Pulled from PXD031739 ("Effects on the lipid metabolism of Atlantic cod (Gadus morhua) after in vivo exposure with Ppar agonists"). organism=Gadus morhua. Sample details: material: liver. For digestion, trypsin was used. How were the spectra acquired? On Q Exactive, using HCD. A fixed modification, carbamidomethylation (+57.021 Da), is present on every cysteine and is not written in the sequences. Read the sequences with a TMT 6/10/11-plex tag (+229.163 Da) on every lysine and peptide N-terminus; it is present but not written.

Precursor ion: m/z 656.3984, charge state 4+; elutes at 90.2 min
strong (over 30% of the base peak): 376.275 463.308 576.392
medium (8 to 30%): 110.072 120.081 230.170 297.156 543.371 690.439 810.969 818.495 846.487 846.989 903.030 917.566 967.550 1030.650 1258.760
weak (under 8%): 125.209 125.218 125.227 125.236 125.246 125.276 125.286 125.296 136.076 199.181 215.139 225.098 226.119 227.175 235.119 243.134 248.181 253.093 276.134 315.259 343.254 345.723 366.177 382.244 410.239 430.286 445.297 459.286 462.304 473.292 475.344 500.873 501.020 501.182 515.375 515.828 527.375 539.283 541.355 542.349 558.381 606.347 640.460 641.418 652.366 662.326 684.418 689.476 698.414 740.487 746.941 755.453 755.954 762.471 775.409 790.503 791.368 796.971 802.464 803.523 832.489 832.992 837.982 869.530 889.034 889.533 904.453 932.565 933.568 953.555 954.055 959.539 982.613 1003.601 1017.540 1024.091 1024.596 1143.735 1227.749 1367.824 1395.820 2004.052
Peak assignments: 110.072 -> imm. H | 120.081 -> imm. F | 199.181 -> internal LL-CO | 215.139 -> internal LE-CO | 225.098 -> internal DH-CO | 226.119 -> internal PQ | 227.175 -> internal LL | 230.170 -> tag ion | 235.119 -> internal HP | 243.134 -> internal LE | 253.093 -> internal DH | 276.134 -> internal FQ | 297.156 -> internal PQA | 315.259 -> a1 | 343.254 -> b1 | 366.177 -> internal LDH | 376.275 -> y1 | 410.239 -> internal PQAL | 430.286 -> b2 | 445.297 -> y2-H2O | 463.308 -> y2 | 515.375 -> a3 | 539.283 -> internal PQALE | 543.371 -> b3 | 558.381 -> y3-H2O | 576.392 -> y3 | 652.366 -> internal PQALEL | 689.476 -> y4 | 690.439 -> b4 | 698.414 -> b10^2+ | 746.941 -> b11^2+ | 790.503 -> a5 | 796.971 -> y12^2+ | 810.969 -> b12^2+ | 818.495 -> b5 | 837.982 -> b13-NH3^2+ | 846.487 -> b13^2+ | 846.989 -> b13^2+ 13C | 903.030 -> b14^2+ | 917.566 -> b6 | 967.550 -> b15^2+ | 1024.091 -> b16^2+ | 1024.596 -> b16^2+ 13C | 1030.650 -> b7 | 1143.735 -> b8 | 1227.749 -> y9 | 1258.760 -> b9 | 1367.824 -> a10 | 1395.820 -> b10
First choice: LSLFQVLLDHPQALELLSK
Confidence: 0.99
Error: +3.2 ppm
Backbone bonds with an ion: 18 of 18
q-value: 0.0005
Residues whose order the peaks leave open: none